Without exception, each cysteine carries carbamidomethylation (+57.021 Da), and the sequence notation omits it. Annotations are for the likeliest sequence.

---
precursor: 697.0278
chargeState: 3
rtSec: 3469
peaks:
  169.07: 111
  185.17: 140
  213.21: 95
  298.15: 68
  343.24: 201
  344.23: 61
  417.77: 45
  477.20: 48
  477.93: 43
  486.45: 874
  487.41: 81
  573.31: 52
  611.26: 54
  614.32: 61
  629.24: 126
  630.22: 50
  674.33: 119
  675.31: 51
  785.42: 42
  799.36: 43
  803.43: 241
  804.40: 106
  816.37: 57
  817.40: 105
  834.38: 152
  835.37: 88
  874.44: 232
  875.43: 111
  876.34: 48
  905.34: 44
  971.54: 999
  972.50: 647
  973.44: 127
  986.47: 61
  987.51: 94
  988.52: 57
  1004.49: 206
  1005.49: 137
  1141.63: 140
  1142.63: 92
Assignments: y3 at 343.24; y5 at 573.31; y6 at 674.33; y7 at 803.43; y8 at 874.44; y9 at 971.54; y9(2+) at 486.45; y11 at 1141.63; b2 at 213.21; b6 at 614.32; b8 at 834.38; b8(2+) at 417.77; b10 at 1004.49; y7-H2O at 785.42; b8-H2O at 816.37; b8-NH3 at 817.40; b10-NH3 at 987.51; a2 at 185.17; y6+i at 675.31; y7+i at 804.40; b8+i at 835.37; y8+i at 875.43; y9+i at 972.50; b10-NH3+i at 988.52; b10+i at 1005.49; y11+i at 1142.63
Hits:
* VLASNEYGIGLPAETTEPVK via the M+1 peak	long shot
Observed mass: 2088.062 Da (M+1 peak)

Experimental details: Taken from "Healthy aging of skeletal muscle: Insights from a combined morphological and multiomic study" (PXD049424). The sample material stems from Homo sapiens. Sample details: material: skeletal muscle biopsy; clinical group: healthy (no neuromuscular disorder); extract: whole tissue protein lysate, tryptic digest. Protein digestion was performed with trypsin. Instrument and fragmentation method: Orbitrap Fusion Lumos, HCD. Expect fragment mass errors of up to 0.5 m/z.